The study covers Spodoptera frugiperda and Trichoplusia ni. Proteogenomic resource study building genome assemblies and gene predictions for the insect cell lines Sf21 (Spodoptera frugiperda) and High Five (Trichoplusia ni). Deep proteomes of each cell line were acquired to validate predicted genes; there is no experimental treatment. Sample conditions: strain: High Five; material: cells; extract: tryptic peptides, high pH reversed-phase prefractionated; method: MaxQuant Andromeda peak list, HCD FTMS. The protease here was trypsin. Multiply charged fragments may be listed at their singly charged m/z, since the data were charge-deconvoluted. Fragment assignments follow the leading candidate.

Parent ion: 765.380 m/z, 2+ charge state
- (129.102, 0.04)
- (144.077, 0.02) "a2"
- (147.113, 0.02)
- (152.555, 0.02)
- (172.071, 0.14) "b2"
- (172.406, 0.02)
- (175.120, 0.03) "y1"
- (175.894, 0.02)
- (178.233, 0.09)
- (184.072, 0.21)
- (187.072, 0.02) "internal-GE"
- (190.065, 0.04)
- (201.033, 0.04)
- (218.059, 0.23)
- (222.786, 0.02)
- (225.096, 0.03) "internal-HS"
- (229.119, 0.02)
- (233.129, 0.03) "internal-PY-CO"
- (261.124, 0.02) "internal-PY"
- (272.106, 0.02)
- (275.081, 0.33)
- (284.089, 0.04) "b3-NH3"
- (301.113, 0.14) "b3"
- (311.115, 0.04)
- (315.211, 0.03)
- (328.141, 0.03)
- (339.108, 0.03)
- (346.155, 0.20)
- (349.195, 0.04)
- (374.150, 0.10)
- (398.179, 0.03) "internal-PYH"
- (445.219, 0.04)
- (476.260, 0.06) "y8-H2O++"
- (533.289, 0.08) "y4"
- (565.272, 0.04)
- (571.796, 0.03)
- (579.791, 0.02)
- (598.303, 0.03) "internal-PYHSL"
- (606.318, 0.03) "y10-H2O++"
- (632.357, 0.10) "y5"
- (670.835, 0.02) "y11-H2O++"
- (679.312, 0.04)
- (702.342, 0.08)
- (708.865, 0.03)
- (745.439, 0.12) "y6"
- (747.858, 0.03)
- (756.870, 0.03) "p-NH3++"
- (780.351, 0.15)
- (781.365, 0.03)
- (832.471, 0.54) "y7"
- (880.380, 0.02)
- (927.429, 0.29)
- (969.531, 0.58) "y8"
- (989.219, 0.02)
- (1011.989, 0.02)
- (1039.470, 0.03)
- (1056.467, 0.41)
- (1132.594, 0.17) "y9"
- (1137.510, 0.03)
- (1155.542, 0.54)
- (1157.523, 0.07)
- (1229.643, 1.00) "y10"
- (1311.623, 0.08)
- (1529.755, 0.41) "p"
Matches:
- NGEPYHSLVIMNR (99%)
Elemental formula: C66H104N20O20S
Monoisotopic mass: 1528.7456 Da
Observed mass: 1528.745 Da
Order taken from the database: N1-G2, I10-N12